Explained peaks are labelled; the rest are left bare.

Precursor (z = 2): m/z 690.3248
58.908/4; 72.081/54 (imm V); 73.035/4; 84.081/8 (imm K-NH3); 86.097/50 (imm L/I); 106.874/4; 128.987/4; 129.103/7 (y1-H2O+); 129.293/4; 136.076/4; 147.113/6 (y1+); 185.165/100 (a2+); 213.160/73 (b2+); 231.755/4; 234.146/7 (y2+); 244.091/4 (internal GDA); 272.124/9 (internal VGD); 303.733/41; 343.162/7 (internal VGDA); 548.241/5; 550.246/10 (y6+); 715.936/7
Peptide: VIVGDAGAM[+15.9949]GGSDSK, 90%
Formula: C55H94N16O23S
Calculated monoisotopic mass: 1378.6398 Da
Error: -3.5 ppm
Explained intensity: 80%
Cleavages seen: 4 of 14
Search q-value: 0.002
Protein: Proline--tRNA ligase (proS, A0ABM9MRV8)
Protein positions: 194-208
Order taken from the database: V1-I2, V3-M9, G10-D13

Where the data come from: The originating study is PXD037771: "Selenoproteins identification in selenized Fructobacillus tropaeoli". The sample was taken from Fructobacillus tropaeoli. Experimental condition: strain: CRL 2034; material: cell-free extract; medium: MRSf; time: 24 h growth; extract: size-exclusion chromatography selenium peak fraction, trypsin digest. Cleaved with trypsin. Spectra were recorded on Q Exactive HF using HCD fragmentation.